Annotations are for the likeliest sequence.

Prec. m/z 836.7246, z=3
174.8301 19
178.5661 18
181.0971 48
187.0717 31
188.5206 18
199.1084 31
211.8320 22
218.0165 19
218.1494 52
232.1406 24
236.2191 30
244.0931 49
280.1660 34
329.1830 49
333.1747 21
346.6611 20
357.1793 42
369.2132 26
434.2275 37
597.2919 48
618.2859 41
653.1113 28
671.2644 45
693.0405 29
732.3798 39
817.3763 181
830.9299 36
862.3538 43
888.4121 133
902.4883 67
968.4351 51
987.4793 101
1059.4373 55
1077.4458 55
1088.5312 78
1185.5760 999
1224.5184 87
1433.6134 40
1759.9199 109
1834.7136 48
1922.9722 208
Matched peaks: y2 218.15, y3 333.17, y4 434.23, y5 597.29, y7 817.38, y8 888.41, y9 987.48, y10 1088.53, y11 1185.58, b2 187.07, b3 244.09, b4 357.18, b6 618.29, b8 862.35, b10 1077.45, b11 1224.52, b10-H2O 1059.44, a4 329.18, internal PT-H2O 181.10, internal PT 199.11, internal PTVA 369.21
Suggested sequence: DAGINFDESQFVPTVAGYYTDAK
Assignment confidence: firm, 99%
Other possibilities: none in contention
Formula: C113H162N26O39 | Monoisotopic mass: 2507.1492 Da | Backbone bonds with an ion: 16 of 22 | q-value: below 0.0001 | Measured neutral mass: 2507.152 Da | Order not fixed by the main ion series: D1-A2, N5-F6, D7-E8, S9-Q10, G17-Y18, A22-K23

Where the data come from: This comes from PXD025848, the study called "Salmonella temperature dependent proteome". Sample species: Salmonella enterica subsp. enterica serovar Typhimurium str. 14028S. The sample: strain: 14028s (NCTC 12023); genotype: wild type; material: whole cell lysate; treatment: growth temperature 20 °C; medium: LB medium. Cleavage enzyme: trypsin. The data come from Q Exactive.